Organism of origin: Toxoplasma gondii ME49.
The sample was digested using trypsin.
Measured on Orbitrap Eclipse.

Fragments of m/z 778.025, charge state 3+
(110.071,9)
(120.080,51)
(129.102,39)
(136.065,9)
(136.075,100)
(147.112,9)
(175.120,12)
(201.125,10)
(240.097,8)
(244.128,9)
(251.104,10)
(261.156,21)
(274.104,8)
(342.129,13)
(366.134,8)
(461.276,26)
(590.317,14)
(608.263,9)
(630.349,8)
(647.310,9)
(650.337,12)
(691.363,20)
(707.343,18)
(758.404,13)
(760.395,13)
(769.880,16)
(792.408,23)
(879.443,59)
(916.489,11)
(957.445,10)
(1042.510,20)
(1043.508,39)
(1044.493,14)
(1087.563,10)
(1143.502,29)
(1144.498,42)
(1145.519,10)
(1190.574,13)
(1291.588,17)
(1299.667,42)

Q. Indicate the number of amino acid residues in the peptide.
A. Its length is 21 residues.

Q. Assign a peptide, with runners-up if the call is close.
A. VKGSGYDYSADFYSTTESLNK
Assignment confidence: 99%

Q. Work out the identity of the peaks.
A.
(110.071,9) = ?
(120.080,51) = immonium F
(129.102,39) = y_1-H2O
(136.065,9) = ?
(136.075,100) = immonium Y
(147.112,9) = y_1
(175.120,12) = ?
(201.125,10) = SL internal
(240.097,8) = ?
(244.128,9) = y_2-NH3
(251.104,10) = YS internal
(261.156,21) = y_2
(274.104,8) = SAD internal
(342.129,13) = ?
(366.134,8) = DYS internal
(461.276,26) = y_4
(590.317,14) = y_5
(608.263,9) = ?
(630.349,8) = ?
(647.310,9) = ?
(650.337,12) = ?
(691.363,20) = y_6
(707.343,18) = b_7
(758.404,13) = ?
(760.395,13) = ?
(769.880,16) = ?
(792.408,23) = y_7
(879.443,59) = y_8
(916.489,11) = ?
(957.445,10) = b_9
(1042.510,20) = y_9
(1043.508,39) = ?
(1044.493,14) = ?
(1087.563,10) = ?
(1143.502,29) = b_11
(1144.498,42) = ?
(1145.519,10) = ?
(1190.574,13) = ?
(1291.588,17) = ?
(1299.667,42) = ?

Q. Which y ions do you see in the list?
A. y1, y2, y4, y5, y6, y7, y8 and y9.

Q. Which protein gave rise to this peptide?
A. Transmembrane protein (TGME49_305270, S8GG18), residues 230 to 250.

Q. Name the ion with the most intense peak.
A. That's immonium Y at m/z 136.075, in other words the immonium ion of tyrosine.

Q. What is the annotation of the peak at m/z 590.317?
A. The peak at m/z 590.317 is y_5: the last 5 residues (ESLNK), charge 1+.